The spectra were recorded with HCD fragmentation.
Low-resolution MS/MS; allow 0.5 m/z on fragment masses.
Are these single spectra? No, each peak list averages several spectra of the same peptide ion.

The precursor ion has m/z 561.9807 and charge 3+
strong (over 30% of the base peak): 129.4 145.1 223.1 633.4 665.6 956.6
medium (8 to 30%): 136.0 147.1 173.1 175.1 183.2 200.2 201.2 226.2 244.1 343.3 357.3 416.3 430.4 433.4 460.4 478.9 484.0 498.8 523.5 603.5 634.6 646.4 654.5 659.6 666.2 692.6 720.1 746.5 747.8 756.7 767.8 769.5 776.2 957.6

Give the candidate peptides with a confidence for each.
TAQDIAKPIIAENTAK (99%)

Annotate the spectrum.
956.6 y9+, 145.1 a2+, 633.4 y6+, 746.5 y7+, 173.1 b2+, 957.6 y9+ 13C, 756.7 y14++, 478.9 y9++, 692.6 y13++, 147.1 y1+, 634.6 y6+ 13C, 416.3 b4+, 433.4 y4+, 769.5 b15++, 430.4 y8++

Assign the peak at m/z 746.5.
The signal at m/z 746.5 is annotated y7+: the last 7 residues (IAENTAK), charge 1+.

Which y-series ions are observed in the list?
y1, y4, y6, y7, y8, y9, y13 and y14.

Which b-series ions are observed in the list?
b2, b4 and b15.